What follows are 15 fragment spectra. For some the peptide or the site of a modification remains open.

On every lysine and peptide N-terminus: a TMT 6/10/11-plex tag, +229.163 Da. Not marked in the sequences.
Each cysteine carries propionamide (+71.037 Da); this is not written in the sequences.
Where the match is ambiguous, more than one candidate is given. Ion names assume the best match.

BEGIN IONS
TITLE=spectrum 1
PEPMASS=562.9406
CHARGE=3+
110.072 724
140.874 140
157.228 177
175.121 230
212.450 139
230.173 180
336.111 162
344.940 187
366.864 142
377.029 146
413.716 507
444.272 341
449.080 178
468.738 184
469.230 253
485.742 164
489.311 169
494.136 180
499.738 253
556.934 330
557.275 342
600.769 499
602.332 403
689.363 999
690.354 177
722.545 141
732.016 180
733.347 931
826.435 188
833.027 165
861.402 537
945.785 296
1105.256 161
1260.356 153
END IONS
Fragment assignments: 175.121 [y1 +R] | 602.332 [y5] | 689.363 [y6 +S] | 826.435 [y7 +H] | 413.716 [y7²⁺] | 444.272 [b2 +VD] | 733.347 [b4 +CD] | 861.402 [b5 +Q] | 499.738 [b6²⁺ +H] | 600.769 [b8²⁺ +SD] | 468.738 [y8-H2O²⁺] | 469.230 [y8-NH3²⁺] | 557.275 [precursor-NH3³⁺] | 110.072 [imm(H)] | 230.173 [cleaved tag]
Assignment: VDCDQHSDIAQR
Reliability: 99%

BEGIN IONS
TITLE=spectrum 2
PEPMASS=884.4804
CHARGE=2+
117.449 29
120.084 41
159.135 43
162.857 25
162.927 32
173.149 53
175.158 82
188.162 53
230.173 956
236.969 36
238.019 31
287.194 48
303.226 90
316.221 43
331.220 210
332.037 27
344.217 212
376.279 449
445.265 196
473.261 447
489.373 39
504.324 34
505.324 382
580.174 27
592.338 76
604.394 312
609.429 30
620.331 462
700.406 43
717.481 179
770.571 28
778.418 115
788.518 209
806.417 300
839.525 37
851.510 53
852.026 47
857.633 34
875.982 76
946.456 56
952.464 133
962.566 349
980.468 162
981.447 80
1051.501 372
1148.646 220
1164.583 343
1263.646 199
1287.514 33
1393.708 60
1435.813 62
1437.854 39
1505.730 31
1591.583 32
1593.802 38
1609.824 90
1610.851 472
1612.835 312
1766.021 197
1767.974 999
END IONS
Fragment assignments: 376.279 [y1 +K] | 505.324 [y2 +E] | 604.394 [y3 +V] | 717.481 [y4 +L] | 788.518 [y5 +A] | 962.566 [y6 +C] | 1148.646 [y7 +W] | 344.217 [b1 +N] | 473.261 [b2 +E] | 620.331 [b3 +F] | 806.417 [b4 +W] | 980.468 [b5 +C] | 1051.501 [b6 +A] | 1164.583 [b7 +L] | 1263.646 [b8 +V] | 316.221 [a1] | 445.265 [a2] | 592.338 [a3] | 778.418 [a4] | 952.464 [a5] | 875.982 [precursor-NH3²⁺] | 1767.974 [precursor] | 120.084 [imm(F)] | 230.173 [cleaved tag]
Assignment: NEFWCALVEK
Reliability: 99%

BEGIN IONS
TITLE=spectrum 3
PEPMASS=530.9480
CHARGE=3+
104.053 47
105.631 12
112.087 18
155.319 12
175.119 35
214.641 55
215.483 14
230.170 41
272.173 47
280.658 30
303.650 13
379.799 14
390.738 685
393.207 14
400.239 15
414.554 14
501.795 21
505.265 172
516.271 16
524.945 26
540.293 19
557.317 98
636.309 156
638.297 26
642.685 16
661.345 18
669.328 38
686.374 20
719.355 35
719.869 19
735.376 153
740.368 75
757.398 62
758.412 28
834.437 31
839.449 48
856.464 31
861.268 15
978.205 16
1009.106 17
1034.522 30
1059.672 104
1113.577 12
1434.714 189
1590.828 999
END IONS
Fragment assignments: 175.119 [y1 +R] | 272.173 [y2 +P] | 214.641 [y3²⁺ +R] | 557.317 [y4 +E] | 757.398 [y6 +AE] | 856.464 [y7 +V] | 505.265 [b2 +TC] | 636.309 [b3 +M] | 735.376 [b4 +V] | 834.437 [b5 +V] | 1034.522 [b7 +AE] | 540.293 [y4-NH3] | 669.328 [y5-NH3] | 740.368 [y6-NH3] | 524.945 [precursor-H2O³⁺] | 1590.828 [precursor] | 104.053 [imm(M)] | 112.087 [imm(R-NH3)] | 230.170 [cleaved tag]
Assignment: TCMVVAEERPR
Reliability: 99%

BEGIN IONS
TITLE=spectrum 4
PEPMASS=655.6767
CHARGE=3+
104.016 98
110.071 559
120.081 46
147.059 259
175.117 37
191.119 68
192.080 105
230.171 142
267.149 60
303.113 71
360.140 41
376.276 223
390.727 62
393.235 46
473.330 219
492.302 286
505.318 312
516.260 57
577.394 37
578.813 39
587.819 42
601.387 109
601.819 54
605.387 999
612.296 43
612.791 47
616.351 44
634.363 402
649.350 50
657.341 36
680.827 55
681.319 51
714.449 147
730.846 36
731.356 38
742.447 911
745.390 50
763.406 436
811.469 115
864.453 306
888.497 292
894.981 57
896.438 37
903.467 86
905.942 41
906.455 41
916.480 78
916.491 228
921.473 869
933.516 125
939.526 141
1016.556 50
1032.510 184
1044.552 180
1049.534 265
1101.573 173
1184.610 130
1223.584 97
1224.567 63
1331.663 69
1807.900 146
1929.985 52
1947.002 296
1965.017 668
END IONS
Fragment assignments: 376.276 [y1 +K] | 505.318 [y2 +E] | 634.363 [y3 +E] | 763.406 [y4 +E] | 864.453 [y5 +T] | 921.473 [y6 +G] | 1049.534 [y7 +Q] | 1223.584 [y8 +C] | 612.296 [y8²⁺] | 680.827 [y9²⁺ +H] | 393.235 [b1 +Y] | 492.302 [b2 +V] | 605.387 [b3 +L] | 742.447 [b4 +H] | 916.491 [b5 +C] | 1044.552 [b6 +Q] | 1101.573 [b7 +G] | 601.819 [b8²⁺ +T] | 1331.663 [b9 +E] | 616.351 [y3-H2O] | 745.390 [y4-H2O] | 903.467 [y6-H2O] | 1032.510 [y7-NH3] | 516.260 [y7-H2O²⁺] | 1184.610 [b8-H2O] | 577.394 [a3] | 714.449 [a4] | 888.497 [a5] | 1016.556 [a6] | 1965.017 [precursor] | 303.113 [internal CQ] | 360.140 [internal TEE] | 110.071 [imm(H)] | 230.171 [cleaved tag]
Assignment: YVLHCQGTEEEK
Reliability: 99%

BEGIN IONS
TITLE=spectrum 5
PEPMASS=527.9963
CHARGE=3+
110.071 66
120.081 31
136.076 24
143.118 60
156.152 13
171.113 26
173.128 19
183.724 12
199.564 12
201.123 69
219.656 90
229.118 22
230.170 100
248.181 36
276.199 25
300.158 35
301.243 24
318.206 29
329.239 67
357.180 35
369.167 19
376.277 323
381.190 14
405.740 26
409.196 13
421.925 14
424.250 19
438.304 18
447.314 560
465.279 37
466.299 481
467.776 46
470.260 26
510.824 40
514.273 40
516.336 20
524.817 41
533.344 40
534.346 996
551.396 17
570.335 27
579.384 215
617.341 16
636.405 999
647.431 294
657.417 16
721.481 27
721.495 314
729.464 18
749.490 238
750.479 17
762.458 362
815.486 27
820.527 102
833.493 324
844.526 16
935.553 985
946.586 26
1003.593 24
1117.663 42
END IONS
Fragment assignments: 376.277 [y1 +K] | 447.314 [y2 +A] | 534.346 [y3 +S] | 647.431 [y4 +L] | 762.458 [y5 +D] | 833.493 [y6 +A] | 946.586 [y7 +I] | 1003.593 [y8 +G] | 329.239 [b1 +V] | 466.299 [b2 +H] | 579.384 [b3 +L] | 636.405 [b4 +G] | 749.490 [b5 +I] | 820.527 [b6 +A] | 935.553 [b7 +D] | 516.336 [y3-H2O] | 815.486 [y6-H2O] | 465.279 [y7-NH3²⁺] | 1117.663 [b9-H2O] | 301.243 [a1] | 438.304 [a2] | 721.495 [a5] | 143.118 [internal LG-CO] | 171.113 [internal LG] | 173.128 [internal LS-CO] | 201.123 [internal LS] | 229.118 [internal DL] | 300.158 [internal IAD] | 357.180 [internal GIAD] | 110.071 [imm(H)] | 230.170 [cleaved tag]
Assignment: VHLGIADLSAK
Reliability: 99%

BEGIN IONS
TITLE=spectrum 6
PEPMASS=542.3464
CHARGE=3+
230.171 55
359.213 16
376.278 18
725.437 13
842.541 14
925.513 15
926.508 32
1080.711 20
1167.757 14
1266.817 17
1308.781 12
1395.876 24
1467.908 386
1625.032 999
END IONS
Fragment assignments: 376.278 [y1 +K] | 1080.711 [y5] | 1167.757 [y6 +S] | 1266.817 [y7 +V] | 359.213 [b1 +E] | 1625.032 [precursor] | 230.171 [cleaved tag]
Assignment: EVSAYIKK
Reliability: 90%

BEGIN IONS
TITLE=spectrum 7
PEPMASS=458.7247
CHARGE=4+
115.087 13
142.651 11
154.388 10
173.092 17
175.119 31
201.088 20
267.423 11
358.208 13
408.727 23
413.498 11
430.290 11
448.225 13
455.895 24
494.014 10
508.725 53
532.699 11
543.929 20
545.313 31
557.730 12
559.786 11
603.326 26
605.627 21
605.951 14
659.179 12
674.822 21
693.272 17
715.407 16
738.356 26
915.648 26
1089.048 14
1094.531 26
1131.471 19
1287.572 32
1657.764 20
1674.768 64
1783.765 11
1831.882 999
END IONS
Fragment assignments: 175.119 [y1 +R] | 738.356 [y5] | 508.725 [y7²⁺ +YD] | 1131.471 [y8 +D] | 1287.572 [y9 +R] | 430.290 [b2 +SI] | 545.313 [b3 +D] | 408.727 [b5²⁺ +RD] | 1094.531 [b7 +YD] | 455.895 [b9³⁺ +RD] | 1657.764 [b11 +YE] | 557.730 [y8-NH3²⁺] | 674.822 [b9-NH3²⁺] | 1831.882 [precursor]
Assignment: SIDRDYDRDYER
Reliability: 99%

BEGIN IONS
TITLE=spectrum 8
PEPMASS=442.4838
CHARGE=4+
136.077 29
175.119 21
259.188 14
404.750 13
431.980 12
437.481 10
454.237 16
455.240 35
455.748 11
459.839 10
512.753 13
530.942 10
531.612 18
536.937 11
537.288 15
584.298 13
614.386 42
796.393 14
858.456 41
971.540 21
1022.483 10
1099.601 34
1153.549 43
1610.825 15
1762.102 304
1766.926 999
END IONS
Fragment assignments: 175.119 [y1 +R] | 796.393 [y6] | 455.240 [y7²⁺ +L] | 512.753 [y8²⁺ +D] | 1153.549 [y9 +E] | 614.386 [b3 +RLD] | 858.456 [b5 +ED] | 971.540 [b6 +L] | 1099.601 [b8 +AG] | 531.612 [b11³⁺ +YCR] | 1766.926 [precursor] | 136.077 [imm(Y)]
Assignment: RLDEDLAGYCRR
Reliability: 99%

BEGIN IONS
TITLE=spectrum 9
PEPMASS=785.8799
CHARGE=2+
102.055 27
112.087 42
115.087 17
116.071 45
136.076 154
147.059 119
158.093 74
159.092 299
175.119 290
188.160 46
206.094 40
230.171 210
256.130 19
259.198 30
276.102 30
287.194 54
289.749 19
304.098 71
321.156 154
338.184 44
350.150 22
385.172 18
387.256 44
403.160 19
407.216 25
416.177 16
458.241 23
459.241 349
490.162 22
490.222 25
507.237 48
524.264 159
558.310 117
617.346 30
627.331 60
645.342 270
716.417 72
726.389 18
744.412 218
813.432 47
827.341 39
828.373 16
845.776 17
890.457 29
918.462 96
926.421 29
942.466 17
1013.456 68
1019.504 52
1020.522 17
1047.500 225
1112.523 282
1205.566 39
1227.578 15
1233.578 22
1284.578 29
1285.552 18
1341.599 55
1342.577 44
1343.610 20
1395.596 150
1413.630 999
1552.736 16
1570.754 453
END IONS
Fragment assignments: 175.119 [y1 +R] | 338.184 [y2 +Y] | 524.264 [y3 +W] | 926.421 [y6 +VCE] | 1013.456 [y7 +S] | 1112.523 [y8 +V] | 1284.578 [y10 +GD] | 287.194 [b1 +G] | 459.241 [b3 +GD] | 558.310 [b4 +V] | 645.342 [b5 +S] | 744.412 [b6 +V] | 918.462 [b7 +C] | 1047.500 [b8 +E] | 1233.578 [b9 +W] | 158.093 [y1-NH3] | 321.156 [y2-NH3] | 627.331 [b5-H2O] | 259.198 [a1] | 617.346 [a5] | 716.417 [a6] | 890.457 [a7] | 1019.504 [a8] | 1570.754 [precursor] | 276.102 [internal CE-CO] | 304.098 [internal CE] | 350.150 [internal WY] | 102.055 [imm(E)] | 112.087 [imm(R-NH3)] | 136.076 [imm(Y)] | 159.092 [imm(W)] | 230.171 [cleaved tag]
Assignment: GGDVSVCEWYR
Reliability: 99%

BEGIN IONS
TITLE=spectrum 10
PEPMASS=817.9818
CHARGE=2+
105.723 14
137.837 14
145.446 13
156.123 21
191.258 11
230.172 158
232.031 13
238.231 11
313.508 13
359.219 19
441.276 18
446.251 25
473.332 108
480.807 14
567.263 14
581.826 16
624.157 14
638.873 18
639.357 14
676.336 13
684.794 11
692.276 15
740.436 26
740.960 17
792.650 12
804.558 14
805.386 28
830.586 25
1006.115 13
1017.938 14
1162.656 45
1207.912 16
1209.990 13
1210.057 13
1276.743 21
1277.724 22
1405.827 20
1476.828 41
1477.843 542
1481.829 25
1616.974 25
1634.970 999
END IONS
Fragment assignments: 473.332 [y2 +PK] | 830.586 [y3 +K] | 1276.743 [y7] | 638.873 [y7²⁺] | 359.219 [b1 +E] | 446.251 [b2 +S] | 676.336 [b4 +TE] | 805.386 [b5 +E] | 1162.656 [b6 +K] | 581.826 [b6²⁺] | 1634.970 [precursor] | 230.172 [cleaved tag]
Assignment: ESTEEKPK
Reliability: 90%

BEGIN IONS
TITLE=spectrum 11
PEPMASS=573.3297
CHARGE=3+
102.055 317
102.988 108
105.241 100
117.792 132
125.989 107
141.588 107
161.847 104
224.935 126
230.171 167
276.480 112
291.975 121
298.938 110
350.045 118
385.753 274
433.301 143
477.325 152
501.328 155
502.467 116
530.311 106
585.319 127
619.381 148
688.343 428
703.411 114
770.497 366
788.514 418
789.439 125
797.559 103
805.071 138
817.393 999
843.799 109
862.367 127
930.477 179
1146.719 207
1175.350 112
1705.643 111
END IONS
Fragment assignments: 477.325 [y2 +TK] | 788.514 [y5 +PTL] | 688.343 [b5] | 817.393 [b6 +E] | 930.477 [b7 +I] | 770.497 [y5-H2O] | 385.753 [y5-H2O²⁺] | 102.055 [imm(E)] | 230.171 [cleaved tag]
Assignment: DAASNEIPTLTK
Reliability: 90%

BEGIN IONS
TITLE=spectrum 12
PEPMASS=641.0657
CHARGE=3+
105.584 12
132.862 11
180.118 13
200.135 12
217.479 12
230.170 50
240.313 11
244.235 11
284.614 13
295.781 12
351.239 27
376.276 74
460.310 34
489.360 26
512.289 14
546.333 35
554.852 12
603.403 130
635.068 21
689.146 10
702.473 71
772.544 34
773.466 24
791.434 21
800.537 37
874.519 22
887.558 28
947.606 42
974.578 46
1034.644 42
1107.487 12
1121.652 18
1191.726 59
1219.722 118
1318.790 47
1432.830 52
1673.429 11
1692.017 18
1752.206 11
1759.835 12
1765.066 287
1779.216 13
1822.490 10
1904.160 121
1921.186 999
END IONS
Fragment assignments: 376.276 [y1 +K] | 489.360 [y2 +I] | 603.403 [y3 +N] | 702.473 [y4 +V] | 887.558 [y6 +GQ] | 974.578 [y7 +S] | 1121.652 [y8 +F] | 351.239 [b2²⁺ +KN] | 800.537 [b3 +V] | 947.606 [b4 +F] | 1034.644 [b5 +S] | 546.333 [b6²⁺ +G] | 1219.722 [b7 +Q] | 1318.790 [b8 +V] | 1432.830 [b9 +N] | 773.466 [b10²⁺ +I] | 772.544 [a3] | 1191.726 [a7] | 635.068 [precursor-H2O³⁺] | 1921.186 [precursor] | 230.170 [cleaved tag]
Assignment: KNVFSGQVNIK
Reliability: 99%

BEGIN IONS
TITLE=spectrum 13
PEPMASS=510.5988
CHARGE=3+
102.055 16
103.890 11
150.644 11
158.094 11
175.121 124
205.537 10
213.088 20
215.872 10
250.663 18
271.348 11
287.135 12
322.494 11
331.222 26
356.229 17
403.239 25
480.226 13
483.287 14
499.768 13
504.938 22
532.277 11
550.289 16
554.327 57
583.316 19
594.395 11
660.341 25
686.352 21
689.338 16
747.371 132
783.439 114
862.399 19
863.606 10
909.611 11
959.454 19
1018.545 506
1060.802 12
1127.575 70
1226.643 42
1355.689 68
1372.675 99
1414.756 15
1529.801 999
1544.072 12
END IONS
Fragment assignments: 175.121 [y1 +R] | 403.239 [y3 +VE] | 532.277 [y4 +E] | 660.341 [y6 +GA] | 747.371 [y7 +S] | 862.399 [y8 +D] | 959.454 [y9 +P] | 480.226 [y9²⁺] | 250.663 [b2²⁺ +NR] | 783.439 [b5 +APD] | 499.768 [b8²⁺ +SGA] | 1127.575 [b9 +E] | 1226.643 [b10 +V] | 1355.689 [b11 +E] | 158.094 [y1-NH3] | 287.135 [y2-NH3] | 554.327 [b3-NH3] | 1529.801 [precursor] | 102.055 [imm(E)]
Assignment: NRAPDSGAEVER
Reliability: 99%

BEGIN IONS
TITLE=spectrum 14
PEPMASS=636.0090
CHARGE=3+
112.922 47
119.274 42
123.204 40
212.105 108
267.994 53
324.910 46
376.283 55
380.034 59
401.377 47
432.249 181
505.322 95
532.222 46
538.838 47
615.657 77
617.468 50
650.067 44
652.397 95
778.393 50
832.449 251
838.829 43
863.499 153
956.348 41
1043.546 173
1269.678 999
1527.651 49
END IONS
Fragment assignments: 376.283 [y1 +K] | 505.322 [y2 +E] | 652.397 [y3 +F] | 432.249 [y5²⁺ +PN] | 832.449 [b5] | 1043.546 [b7 +PN]
Assignment: VTCIDPNPNFEK
Reliability: 90%

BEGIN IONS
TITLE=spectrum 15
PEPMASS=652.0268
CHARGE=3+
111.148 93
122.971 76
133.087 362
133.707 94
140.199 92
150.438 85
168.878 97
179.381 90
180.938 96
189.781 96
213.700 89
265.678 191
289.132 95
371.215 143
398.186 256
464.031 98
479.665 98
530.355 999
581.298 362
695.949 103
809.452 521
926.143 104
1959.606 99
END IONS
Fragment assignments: 530.355 [y3 +PGK] | 265.678 [y3²⁺] | 809.452 [b5]
Assignment: M[Oxidation]YGVLPWNAFPGK
Reliability: 60%

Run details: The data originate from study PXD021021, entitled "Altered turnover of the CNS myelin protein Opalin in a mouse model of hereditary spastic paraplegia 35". The sample originates from Mus musculus. The study asks how loss of fatty acid 2-hydroxylase (FA2H), the cause of spastic paraplegia 35, changes the protein make-up of central nervous system myelin. Brain myelin from wild-type and FA2H knockout mice aged 6, 13 and 17 months was compared by TMT-labelled quantitative proteomics. Proteolysis: trypsin. Mass spectrometer: LTQ Orbitrap Velos. The software merged each recognised isotope cluster into one peak at charge 1.